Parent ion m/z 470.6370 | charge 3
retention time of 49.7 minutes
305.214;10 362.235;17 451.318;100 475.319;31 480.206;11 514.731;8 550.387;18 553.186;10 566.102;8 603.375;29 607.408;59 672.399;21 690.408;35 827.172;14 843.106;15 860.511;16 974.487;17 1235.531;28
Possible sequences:
#1 [TMTpro]-GIQSLGVK[TMTpro]	confident
Mods: a TMTpro tag on the N-terminus and a TMTpro tag on K8 | Formula: C51[13C]14H114N12[15N]4O17 | Calculated monoisotopic mass: 1408.8899 Da | Precursor mass error: -0.5 ppm | Organism: Homo sapiens | Stretches of unproven order: none
Fragment annotation: 451.318 -> y1, 550.387 -> y2, 607.408 -> y3, 362.235 -> b1, 475.319 -> b2, 603.375 -> b3, 690.408 -> b4, 860.511 -> b6, 672.399 -> b4-H2O, 305.214 -> whole tag

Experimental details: Organism: Homo sapiens. The study asks how cancer-associated fibroblasts make EML4-ALK-driven non-small cell lung cancer cells resistant to ALK kinase inhibitors. Cell-type-specific labelling with amino acid precursors (CTAP) was combined with TMTpro 16-plex expression proteomics to compare cancer cells in monoculture and in coculture with fibroblasts, treated with vehicle (DMSO) or an ALK inhibitor, with 4 replicates each. All runs here are high-pH fractions of one multiplexed pool. Peptides were produced with trypsin as the protease. Spectra were acquired on Q Exactive.